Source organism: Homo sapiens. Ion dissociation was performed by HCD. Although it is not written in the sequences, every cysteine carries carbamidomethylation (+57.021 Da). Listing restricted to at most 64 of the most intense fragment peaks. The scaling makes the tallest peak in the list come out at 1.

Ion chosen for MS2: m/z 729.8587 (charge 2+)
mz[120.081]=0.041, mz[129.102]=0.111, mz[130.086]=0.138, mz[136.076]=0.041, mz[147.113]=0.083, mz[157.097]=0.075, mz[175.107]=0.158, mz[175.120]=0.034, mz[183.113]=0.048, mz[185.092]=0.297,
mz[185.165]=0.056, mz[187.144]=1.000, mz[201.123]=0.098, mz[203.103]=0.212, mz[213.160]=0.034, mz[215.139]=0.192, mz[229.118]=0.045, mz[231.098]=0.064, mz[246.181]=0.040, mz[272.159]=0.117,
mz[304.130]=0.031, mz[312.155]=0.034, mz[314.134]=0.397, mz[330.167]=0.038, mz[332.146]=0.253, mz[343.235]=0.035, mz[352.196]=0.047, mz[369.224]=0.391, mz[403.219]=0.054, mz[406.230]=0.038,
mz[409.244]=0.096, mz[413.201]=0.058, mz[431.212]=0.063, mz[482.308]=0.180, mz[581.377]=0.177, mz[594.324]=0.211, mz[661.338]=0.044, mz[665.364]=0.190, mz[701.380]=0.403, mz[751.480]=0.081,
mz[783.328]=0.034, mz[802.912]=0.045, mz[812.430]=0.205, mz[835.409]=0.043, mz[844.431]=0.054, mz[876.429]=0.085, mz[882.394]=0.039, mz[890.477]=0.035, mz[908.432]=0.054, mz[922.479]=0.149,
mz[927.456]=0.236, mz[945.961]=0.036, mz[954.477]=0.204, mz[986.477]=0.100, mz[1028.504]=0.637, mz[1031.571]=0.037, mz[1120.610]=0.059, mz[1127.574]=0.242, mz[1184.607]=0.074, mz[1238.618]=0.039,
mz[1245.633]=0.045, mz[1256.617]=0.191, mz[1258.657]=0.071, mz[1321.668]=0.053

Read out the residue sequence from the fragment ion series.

Converting the precursor at m/z 729.8587 (2+) to neutral mass gives 1457.703 Da.

Here is the y series, read from the C-terminus and starting from water plus a proton (19.018):
y1 147.113: +128.095 = K
y2 246.181: +99.068 = V
y3 409.244: +163.063 = Y
y5 594.324: +185.080 = a gap, perhaps A + N, or G + Q
y6 665.364: +71.040 = A
y7 812.430: +147.066 = F
y8 927.456: +115.026 = D
y9 1028.504: +101.048 = T
y10 1127.574: +99.070 = V
y11 1256.617: +129.043 = E
Subtracting the last y ion from MH+: 202.09 = a gap, perhaps A + M, or T + T

Reading from the N-terminal end, the b series starts at a proton (1.007):
b2 203.103: +202.096 = a gap, perhaps A + M, or T + T
b3 332.146: +129.043 = E
b4 431.212: +99.066 = V

These steps get as far as <gap 202.096>EVTDFA<gap 185.080>YVK, leaving the gaps open.

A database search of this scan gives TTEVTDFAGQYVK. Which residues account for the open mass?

202.096 = TT (calculated 202.095)
185.080 = GQ (calculated 185.080)
Whole peptide: calculated 1457.704 Da, measured 1457.703.

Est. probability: 0.99
What each peak is: 120.08 -> imm. F, 129.10 -> y1-18, 130.09 -> y1-17, 136.08 -> imm. Y, 147.11 -> y1, 175.11 -> a2, 183.11 -> int(VT-18), 185.09 -> b2-18, 201.12 -> int(VT), 203.10 -> b2, 229.12 -> int(EV), 231.10 -> int(TE), 246.18 -> y2, 312.16 -> int(TEV-18), 314.13 -> b3-18, 330.17 -> int(TEV), 332.15 -> b3, 403.22 -> a4, 409.24 -> y3, 413.20 -> b4-18, 431.21 -> b4, 594.32 -> y5, 665.36 -> y6, 812.43 -> y7, 927.46 -> y8, 1028.50 -> y9, 1127.57 -> y10, 1256.62 -> y11